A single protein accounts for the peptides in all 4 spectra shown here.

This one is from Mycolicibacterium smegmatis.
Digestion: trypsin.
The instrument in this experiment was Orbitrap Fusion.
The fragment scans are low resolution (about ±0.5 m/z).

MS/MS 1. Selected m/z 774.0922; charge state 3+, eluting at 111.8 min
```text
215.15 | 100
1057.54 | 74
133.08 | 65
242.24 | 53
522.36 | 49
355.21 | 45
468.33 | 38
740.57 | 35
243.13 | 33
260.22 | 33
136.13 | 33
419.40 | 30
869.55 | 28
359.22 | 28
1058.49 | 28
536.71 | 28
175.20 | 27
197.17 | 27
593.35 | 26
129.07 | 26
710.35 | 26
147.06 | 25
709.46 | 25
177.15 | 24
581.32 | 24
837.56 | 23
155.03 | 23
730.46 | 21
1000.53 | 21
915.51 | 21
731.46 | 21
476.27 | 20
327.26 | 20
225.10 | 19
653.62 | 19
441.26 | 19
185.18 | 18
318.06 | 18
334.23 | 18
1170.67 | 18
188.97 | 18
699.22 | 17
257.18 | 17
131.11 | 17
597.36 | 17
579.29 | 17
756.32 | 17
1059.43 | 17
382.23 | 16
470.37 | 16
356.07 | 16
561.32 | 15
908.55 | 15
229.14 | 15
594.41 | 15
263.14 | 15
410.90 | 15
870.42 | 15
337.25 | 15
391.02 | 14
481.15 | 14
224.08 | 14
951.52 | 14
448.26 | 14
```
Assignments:
147.06 → y1
260.22 → y2
359.22 → y3
522.36 → y4
593.35 → y5
740.57 → y6
869.55 → y7
1000.53 → y8
1057.54 → y9
1170.67 → y10
597.36 → b6
710.35 → b7
951.52 → b10
129.07 → y1-H2O
242.24 → y2-H2O
225.10 → b2-H2O
579.29 → b6-H2O
215.15 → a2
136.13 → imm. Y
870.42 → y7 isotope
1058.49 → y9 isotope
Matches: {"ELPGSIIIAGAGAIGMEFAYVLK": "99%"}

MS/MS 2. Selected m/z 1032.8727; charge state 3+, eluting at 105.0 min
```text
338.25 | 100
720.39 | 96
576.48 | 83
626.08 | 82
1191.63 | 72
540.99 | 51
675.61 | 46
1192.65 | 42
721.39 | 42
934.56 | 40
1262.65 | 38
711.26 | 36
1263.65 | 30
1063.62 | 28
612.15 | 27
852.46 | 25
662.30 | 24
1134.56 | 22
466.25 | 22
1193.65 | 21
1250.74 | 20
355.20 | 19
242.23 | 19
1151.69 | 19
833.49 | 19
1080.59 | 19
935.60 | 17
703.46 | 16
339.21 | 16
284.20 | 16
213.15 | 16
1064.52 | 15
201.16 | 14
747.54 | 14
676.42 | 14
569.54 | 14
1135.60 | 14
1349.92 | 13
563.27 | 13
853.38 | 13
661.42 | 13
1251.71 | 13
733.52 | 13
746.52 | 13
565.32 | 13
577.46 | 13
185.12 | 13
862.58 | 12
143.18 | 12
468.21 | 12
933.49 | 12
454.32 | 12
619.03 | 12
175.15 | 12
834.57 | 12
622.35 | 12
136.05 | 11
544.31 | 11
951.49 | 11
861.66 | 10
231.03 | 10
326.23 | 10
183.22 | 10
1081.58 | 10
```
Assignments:
175.15 → y1
338.25 → y2
720.39 → y6
833.49 → y7
934.56 → y8
1063.62 → y9
1191.63 → y11
1262.65 → y12
242.23 → b2
355.20 → b3
563.27 → b5
662.30 → b6
733.52 → b7
862.58 → b8
933.49 → b9
1080.59 → b10
540.99 → b10++
1151.69 → b11
576.48 → b11++
1250.74 → b12
626.08 → b12++
675.61 → b13++
711.26 → b14++
746.52 → b15++
861.66 → b17++
852.46 → b17-H2O++
1134.56 → y10 or b11-NH3
136.05 → imm. Y
721.39 → y6 isotope
935.60 → y8 isotope
1064.52 → y9 isotope
1081.58 → b10 isotope
1192.65 → y11 isotope
1251.71 → b12 isotope
1263.65 → y12 isotope
Matches: {"LQLAHVAEAM(ox)AVVAAETIAGAETLPLGDYR": "99%"}

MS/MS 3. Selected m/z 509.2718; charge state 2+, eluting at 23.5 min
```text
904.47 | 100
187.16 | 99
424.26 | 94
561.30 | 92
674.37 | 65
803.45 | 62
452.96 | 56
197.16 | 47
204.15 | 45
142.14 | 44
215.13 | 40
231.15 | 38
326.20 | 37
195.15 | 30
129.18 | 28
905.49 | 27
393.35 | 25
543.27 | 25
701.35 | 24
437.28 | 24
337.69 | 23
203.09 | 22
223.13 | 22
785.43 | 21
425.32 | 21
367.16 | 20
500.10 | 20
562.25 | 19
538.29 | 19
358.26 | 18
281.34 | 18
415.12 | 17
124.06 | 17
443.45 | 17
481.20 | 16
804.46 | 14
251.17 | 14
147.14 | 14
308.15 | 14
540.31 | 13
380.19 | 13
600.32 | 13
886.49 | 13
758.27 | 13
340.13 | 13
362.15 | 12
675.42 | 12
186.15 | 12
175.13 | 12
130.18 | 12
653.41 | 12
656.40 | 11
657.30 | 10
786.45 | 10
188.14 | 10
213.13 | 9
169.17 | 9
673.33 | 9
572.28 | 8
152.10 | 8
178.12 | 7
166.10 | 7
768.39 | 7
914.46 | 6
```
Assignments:
147.14 → y1
204.15 → y2
367.16 → y3
424.26 → y4
561.30 → y5
281.34 → y5++
674.37 → y6
337.69 → y6++
803.45 → y7
904.47 → y8
452.96 → y8++
215.13 → b2
129.18 → y1-H2O
186.15 → y2-H2O
785.43 → y7-H2O
886.49 → y8-H2O
197.16 → b2-H2O
187.16 → a2
326.20 → b3-H2O or b6++
425.32 → y4 isotope
562.25 → y5 isotope
675.42 → y6 isotope
786.45 → y7-H2O isotope
804.46 → y7 isotope
905.49 → y8 isotope
Matches: {"ITEIHGYGK": "99%"}

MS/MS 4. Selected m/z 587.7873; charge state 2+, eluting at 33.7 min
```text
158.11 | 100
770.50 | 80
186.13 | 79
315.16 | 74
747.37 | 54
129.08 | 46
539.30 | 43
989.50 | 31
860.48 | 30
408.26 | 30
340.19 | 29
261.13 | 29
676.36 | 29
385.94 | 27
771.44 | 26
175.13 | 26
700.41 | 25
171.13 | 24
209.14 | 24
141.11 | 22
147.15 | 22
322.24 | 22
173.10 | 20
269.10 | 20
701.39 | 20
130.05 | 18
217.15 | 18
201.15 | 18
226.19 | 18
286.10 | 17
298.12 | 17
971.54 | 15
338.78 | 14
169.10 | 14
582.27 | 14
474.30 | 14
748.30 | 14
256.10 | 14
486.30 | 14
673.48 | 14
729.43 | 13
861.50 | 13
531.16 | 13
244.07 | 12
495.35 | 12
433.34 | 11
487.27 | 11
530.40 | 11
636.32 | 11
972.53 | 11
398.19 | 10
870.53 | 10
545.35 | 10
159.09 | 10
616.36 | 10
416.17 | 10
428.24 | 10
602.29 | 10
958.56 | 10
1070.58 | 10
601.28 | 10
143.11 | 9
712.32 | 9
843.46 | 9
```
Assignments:
147.15 → y1
261.13 → y2
408.26 → y3
539.30 → y4
676.36 → y5
338.78 → y5++
747.37 → y6
860.48 → y7
989.50 → y8
495.35 → y8++
186.13 → b2
315.16 → b3
428.24 → b4
636.32 → b6
129.08 → y1-H2O
843.46 → y7-NH3
971.54 → y8-H2O
169.10 → b2-NH3
298.12 → b3-NH3
158.11 → a2
748.30 → y6 isotope
861.50 → y7 isotope
Matches: {"NAEIAHMFNK": "99%"}

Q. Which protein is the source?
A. Dihydrolipoyl dehydrogenase (lpd, I7FX95).

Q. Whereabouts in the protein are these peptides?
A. NAEIAHMFNK (55-64), ITEIHGYGK (106-114), ELPGSIIIAGAGAIGMEFAYVLK (169-191), LQLAHVAEAMAVVAAETIAGAETLPLGDYR (314-343).

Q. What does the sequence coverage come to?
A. 72 of its 464 residues (16%).